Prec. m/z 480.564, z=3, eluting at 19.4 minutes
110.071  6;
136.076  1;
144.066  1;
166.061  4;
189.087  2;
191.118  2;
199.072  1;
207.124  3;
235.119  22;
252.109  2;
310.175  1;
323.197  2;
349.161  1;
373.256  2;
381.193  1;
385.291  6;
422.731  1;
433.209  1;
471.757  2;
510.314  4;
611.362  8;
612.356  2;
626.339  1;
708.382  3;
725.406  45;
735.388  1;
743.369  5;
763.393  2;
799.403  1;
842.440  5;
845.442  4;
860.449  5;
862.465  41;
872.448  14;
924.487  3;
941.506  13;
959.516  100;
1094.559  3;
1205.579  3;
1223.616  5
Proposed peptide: DTENQNNKSVKY [good, 90%]
Backbone bonds with an ion: 3 of 11
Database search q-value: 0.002
Organism: Homo sapiens
Observed mass: 1438.670 Da
Peaks accounted for: {"136.076": "imm(Y)", "189.087": "a2", "199.072": "b2-H2O", "310.175": "y2", "1094.559": "y9", "1205.579": "y10-H2O", "1223.616": "y10"}

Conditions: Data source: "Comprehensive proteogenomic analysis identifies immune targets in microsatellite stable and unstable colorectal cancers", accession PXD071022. Taxonomy: Homo sapiens. Conditions of this sample: material: primary tumor tissue (colon); clinical group: colorectal adenocarcinoma; extract: HLA class I peptides (W6/32 immunoprecipitation). Digestion: none; peptides measured without protease treatment. Recorded on Orbitrap Ascend.